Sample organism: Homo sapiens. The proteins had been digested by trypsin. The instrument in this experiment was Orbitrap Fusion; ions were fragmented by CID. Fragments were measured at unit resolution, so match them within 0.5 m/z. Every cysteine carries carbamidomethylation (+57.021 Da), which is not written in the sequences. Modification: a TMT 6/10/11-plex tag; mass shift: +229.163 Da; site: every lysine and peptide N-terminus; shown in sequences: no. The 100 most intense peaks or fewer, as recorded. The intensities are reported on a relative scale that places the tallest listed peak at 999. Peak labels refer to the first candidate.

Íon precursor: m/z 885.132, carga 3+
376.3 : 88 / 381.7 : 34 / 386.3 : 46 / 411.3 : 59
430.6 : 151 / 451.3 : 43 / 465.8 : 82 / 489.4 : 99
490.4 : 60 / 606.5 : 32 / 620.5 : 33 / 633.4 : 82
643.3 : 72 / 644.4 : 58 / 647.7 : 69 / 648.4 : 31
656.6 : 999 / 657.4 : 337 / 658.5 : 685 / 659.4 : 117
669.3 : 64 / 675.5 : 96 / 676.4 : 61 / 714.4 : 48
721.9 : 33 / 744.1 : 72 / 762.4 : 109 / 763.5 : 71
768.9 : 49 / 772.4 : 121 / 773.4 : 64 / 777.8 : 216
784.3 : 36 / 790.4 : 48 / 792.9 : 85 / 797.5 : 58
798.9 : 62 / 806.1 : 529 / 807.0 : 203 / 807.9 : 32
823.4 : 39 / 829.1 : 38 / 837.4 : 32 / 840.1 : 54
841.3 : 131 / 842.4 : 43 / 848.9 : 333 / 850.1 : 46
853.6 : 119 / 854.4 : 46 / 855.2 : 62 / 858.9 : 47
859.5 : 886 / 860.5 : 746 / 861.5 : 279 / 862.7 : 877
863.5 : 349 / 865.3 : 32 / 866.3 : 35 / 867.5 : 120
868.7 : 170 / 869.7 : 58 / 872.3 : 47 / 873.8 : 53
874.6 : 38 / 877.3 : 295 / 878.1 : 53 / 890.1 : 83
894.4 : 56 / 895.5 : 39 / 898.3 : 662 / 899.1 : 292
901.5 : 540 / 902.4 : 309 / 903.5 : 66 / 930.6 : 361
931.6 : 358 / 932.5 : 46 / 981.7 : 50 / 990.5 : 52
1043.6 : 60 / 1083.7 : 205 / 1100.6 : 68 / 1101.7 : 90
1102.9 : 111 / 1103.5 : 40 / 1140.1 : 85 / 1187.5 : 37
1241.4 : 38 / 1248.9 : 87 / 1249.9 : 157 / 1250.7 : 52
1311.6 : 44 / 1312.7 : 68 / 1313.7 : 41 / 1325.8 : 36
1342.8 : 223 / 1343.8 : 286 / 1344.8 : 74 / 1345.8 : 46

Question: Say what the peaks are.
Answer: [(376.3, "y1"), (489.4, "y2"), (675.5, "y4"), (762.4, "y5"), (859.5, "y6"), (430.6, "y6(2+)"), (930.6, "y7"), (465.8, "y7(2+)"), (1043.6, "y8"), (1100.6, "y9"), (1342.8, "y11"), (877.3, "y15(2+)"), (386.3, "b1"), (643.3, "b3"), (772.4, "b4"), (901.5, "b5"), (1311.6, "b9"), (656.6, "b9(2+)"), (777.8, "b11(2+)"), (806.1, "b12(2+)"), (862.7, "b13(2+)"), (898.3, "b14(2+)"), (853.6, "b13-H2O(2+)"), (773.4, "b4 iso1"), (902.4, "b5 iso1")]

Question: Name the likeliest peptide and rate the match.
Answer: {"RQEEEPPTDNQGIAPSGEIK": 0.99}